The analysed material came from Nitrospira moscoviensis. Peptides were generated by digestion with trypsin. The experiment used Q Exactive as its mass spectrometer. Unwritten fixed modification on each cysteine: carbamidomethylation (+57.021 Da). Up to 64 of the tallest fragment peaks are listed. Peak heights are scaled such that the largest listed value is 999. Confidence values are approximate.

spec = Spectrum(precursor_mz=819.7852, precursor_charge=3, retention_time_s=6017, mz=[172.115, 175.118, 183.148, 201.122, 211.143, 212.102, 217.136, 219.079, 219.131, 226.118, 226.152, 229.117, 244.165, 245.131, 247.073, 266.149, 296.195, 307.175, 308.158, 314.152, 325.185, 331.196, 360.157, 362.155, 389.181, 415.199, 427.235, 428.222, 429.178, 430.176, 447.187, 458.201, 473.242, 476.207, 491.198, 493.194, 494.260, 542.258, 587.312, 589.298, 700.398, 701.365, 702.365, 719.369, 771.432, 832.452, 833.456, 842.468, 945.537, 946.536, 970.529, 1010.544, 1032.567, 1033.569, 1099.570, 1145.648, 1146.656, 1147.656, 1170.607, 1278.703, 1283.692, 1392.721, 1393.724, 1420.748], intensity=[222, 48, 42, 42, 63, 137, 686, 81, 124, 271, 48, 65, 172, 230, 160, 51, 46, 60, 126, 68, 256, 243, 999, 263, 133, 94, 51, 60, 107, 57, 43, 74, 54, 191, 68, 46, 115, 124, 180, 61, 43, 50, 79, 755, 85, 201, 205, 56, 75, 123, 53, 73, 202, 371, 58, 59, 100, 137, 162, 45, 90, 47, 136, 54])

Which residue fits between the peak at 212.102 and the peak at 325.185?
Observed difference: 113.083. Matching residue: leucine or isoleucine (L/I). Residue mass: 113.084.

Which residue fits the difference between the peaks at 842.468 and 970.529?
They sit 128.061 apart, and that matches glutamine (Q) (residue mass 128.059).

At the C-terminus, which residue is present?
Arginine [R].

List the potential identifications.
NPLIGIGSLATHLAEQAALPESVR 99%

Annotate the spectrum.
m/z 325.185: b_3
m/z 587.312: y_5
m/z 1170.607: y_11
m/z 212.102: b_2
m/z 308.158: b_3-17
m/z 1283.692: y_12
m/z 771.432: y_7
m/z 702.365: y_13-17^2
m/z 1010.544: y_20^2
m/z 307.175: b_3-18
m/z 1099.570: y_10
m/z 842.468: y_8
m/z 1420.748: y_13
m/z 970.529: y_9
m/z 175.118: y_1
m/z 700.398: y_6
Likely interfering peptide: MIDMLSLLPQYSPK, charge 2, m/z 818.42; its peaks: y_2 244.165, b_2 245.131, y_3 331.196, b_3 360.157, b_4 491.198, y_4 494.260, y_6 719.369, y_7 832.452, y_8 945.537, y_9 1032.567, y_10 1145.648